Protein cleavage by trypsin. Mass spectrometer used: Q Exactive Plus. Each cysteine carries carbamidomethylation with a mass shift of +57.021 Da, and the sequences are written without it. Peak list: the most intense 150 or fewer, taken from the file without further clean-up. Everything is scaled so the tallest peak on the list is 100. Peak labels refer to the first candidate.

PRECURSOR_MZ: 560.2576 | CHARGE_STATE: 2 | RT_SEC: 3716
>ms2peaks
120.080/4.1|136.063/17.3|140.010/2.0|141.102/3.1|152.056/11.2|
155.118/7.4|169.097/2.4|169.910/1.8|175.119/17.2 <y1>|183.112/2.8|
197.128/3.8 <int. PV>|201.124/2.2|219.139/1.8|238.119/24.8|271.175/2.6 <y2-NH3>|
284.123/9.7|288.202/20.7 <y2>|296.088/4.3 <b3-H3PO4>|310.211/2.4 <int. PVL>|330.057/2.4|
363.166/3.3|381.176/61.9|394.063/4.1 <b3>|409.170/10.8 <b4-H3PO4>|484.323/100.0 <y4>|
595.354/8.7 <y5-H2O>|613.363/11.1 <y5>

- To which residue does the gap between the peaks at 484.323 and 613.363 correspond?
  Subtraction gives 129.040, which matches the residue mass of glutamate (E) (129.043).

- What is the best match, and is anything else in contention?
  (-17.03)-QDS(+79.97)LEPVLR 0.99

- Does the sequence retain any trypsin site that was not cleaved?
  Missed sites: 0.

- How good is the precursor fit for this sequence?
  -0.2 ppm, based on a calculated m/z of 560.2577.

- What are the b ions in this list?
  b3.